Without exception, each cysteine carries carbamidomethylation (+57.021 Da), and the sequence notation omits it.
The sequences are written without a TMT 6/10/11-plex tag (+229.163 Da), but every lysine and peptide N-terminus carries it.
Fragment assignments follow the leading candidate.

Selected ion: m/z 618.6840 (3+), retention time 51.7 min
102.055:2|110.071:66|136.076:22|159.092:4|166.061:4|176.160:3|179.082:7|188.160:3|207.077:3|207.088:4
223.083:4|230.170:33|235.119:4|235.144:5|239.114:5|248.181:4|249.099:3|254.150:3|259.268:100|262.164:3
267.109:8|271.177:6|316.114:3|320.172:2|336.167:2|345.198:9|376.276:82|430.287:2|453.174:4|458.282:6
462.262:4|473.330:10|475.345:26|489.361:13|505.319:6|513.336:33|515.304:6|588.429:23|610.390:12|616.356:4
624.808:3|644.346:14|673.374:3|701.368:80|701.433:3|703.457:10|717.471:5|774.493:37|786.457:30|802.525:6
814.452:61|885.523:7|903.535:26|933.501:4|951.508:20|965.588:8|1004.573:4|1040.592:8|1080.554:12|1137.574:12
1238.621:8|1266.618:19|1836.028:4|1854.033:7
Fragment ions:
376.276 y1
701.368 b5
110.071 imm(H)
814.452 b6
774.493 y5
230.170 whole tag
786.457 a6
475.345 y2
903.535 y6
588.429 y3
951.508 b7
1266.618 b10
644.346 b4
1080.554 b8
1137.574 b9
345.198 b1
267.109 int(HE)
1238.621 a10
1040.592 y7
1854.033 precursor
885.523 y6-H2O
515.304 b3
458.282 b2
717.471 y4
239.114 int(HE-CO)
453.174 int(HEGE)
933.501 b7-H2O
249.099 int(HE-H2O)
624.808 b10-H2O(2+)
316.114 int(EGE)
673.374 a5
102.055 imm(E)
430.287 a2
Potential peptides: {"DIGEGIHEGEIVK": "firm, 99%"}
Modifications: only the fixed ones | Chemical formula: C76[13C]8H138N18[15N]2O26 | Calculated mass: 1853.0300 Da | Precursor mass error: +0.1 ppm | Share of listed intensity explained: 68% | Bond coverage: 12 of 12 | Protein: Dihydrolipoyllysine-residue acetyltransferase component of pyruvate dehydrogenase complex (pdhC, P21883) | Residues: 9-21 | Taxon: Bacillus subtilis

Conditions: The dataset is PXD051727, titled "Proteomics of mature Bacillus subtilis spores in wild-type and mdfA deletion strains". Sample: Bacillus subtilis PY79. Recorded for this sample: strain: PY79; material: mature spores; extract: high pH reversed-phase peptide fraction; fraction: 2. Cleavage enzyme: trypsin. The measurements were made on Orbitrap Fusion.